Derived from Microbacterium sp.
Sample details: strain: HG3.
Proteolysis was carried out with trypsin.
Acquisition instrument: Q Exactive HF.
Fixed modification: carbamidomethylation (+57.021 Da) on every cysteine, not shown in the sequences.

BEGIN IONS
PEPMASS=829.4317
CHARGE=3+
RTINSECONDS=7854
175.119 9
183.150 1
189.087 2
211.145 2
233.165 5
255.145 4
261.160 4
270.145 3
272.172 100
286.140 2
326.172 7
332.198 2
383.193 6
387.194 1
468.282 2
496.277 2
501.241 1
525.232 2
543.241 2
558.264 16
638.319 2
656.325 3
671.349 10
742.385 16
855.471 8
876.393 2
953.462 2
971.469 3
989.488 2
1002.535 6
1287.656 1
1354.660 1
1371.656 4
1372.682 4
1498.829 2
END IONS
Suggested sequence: STVDGTLSDLPLDGLFIAIGNDPR
Conf.: 99%
Monoisotopic mass: 2485.2700 Da
Precursor error: +1.3 ppm
Intensity explained: 94%
Matched peaks: 175.119 = y1 | 272.172 = y2 | 387.194 = y3 | 501.241 = y4 | 558.264 = y5 | 671.349 = y6 | 742.385 = y7 | 855.471 = y8 | 1002.535 = y9 | 1287.656 = y12 | 189.087 = b2 | 876.393 = b9 | 989.488 = b10 | 1371.656 = b14 | 255.145 = y2-NH3 | 270.145 = b3-H2O | 543.241 = b6-H2O | 656.325 = b7-H2O | 971.469 = b10-H2O | 183.150 = int. LP-CO | 211.145 = int. LP | 233.165 = int. LF-CO | 261.160 = int. LF | 286.140 = int. LDG | 326.172 = int. DLP | 332.198 = int. FIA | 383.193 = int. PLDG | 496.277 = int. PLDGL